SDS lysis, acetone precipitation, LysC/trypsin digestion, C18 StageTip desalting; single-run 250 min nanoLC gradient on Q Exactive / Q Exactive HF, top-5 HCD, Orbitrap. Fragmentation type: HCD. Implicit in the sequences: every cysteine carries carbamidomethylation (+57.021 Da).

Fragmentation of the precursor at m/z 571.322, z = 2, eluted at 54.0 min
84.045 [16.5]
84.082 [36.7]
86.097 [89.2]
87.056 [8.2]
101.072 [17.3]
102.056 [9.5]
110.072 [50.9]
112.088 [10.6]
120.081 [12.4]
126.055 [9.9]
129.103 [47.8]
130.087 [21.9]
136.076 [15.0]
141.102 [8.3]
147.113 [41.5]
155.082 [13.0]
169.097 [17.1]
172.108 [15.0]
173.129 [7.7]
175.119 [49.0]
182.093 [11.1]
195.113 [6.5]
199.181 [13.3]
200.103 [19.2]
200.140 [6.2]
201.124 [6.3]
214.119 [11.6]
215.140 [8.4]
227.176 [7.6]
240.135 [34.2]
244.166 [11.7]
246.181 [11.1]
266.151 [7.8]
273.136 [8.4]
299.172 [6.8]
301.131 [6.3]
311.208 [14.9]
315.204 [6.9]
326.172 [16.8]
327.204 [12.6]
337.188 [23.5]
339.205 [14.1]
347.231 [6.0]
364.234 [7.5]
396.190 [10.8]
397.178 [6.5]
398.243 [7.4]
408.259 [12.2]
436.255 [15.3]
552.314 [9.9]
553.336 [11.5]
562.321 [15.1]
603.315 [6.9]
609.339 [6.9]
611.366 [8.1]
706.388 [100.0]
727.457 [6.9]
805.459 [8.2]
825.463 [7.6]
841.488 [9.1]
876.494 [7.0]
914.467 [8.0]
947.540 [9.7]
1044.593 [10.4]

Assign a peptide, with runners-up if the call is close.
PPAAVPGPGPGPK
Probability: 99%
Not ruled out: none

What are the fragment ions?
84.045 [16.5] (?)
84.082 [36.7] (K-17 immonium)
86.097 [89.2] (?)
87.056 [8.2] (?)
101.072 [17.3] (?)
102.056 [9.5] (?)
110.072 [50.9] (?)
112.088 [10.6] (?)
120.081 [12.4] (?)
126.055 [9.9] (?)
129.103 [47.8] (y_1-18)
130.087 [21.9] (y_1-17)
136.076 [15.0] (?)
141.102 [8.3] (?)
147.113 [41.5] (y_1)
155.082 [13.0] (?)
169.097 [17.1] (?)
172.108 [15.0] (?)
173.129 [7.7] (?)
175.119 [49.0] (?)
182.093 [11.1] (?)
195.113 [6.5] (b_2)
199.181 [13.3] (?)
200.103 [19.2] (?)
200.140 [6.2] (?)
201.124 [6.3] (?)
214.119 [11.6] (?)
215.140 [8.4] (?)
227.176 [7.6] (?)
240.135 [34.2] (internal PAA)
244.166 [11.7] (y_2)
246.181 [11.1] (?)
266.151 [7.8] (b_3)
273.136 [8.4] (?)
299.172 [6.8] (?)
301.131 [6.3] (?)
311.208 [14.9] (?)
315.204 [6.9] (?)
326.172 [16.8] (?)
327.204 [12.6] (?)
337.188 [23.5] (b_4)
339.205 [14.1] (internal PAAV)
347.231 [6.0] (?)
364.234 [7.5] (?)
396.190 [10.8] (?)
397.178 [6.5] (?)
398.243 [7.4] (y_4)
408.259 [12.2] (a_5)
436.255 [15.3] (b_5)
552.314 [9.9] (y_6)
553.336 [11.5] (?)
562.321 [15.1] (precursor-18(2+))
603.315 [6.9] (?)
609.339 [6.9] (y_7)
611.366 [8.1] (?)
706.388 [100.0] (y_8)
727.457 [6.9] (?)
805.459 [8.2] (y_9)
825.463 [7.6] (?)
841.488 [9.1] (?)
876.494 [7.0] (y_10)
914.467 [8.0] (?)
947.540 [9.7] (y_11)
1044.593 [10.4] (y_12)

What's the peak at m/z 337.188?
Identity of m/z 337.188: b_4 - the first 4 residues (PPAA), charge 1+.

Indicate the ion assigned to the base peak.
The signal at m/z 706.388 corresponds to y_8, namely the last 8 residues (PGPGPGPK), charge 1+.

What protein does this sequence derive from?
Splicing factor, proline- and glutamine-rich (SFPQ, P23246), residues 187 to 199.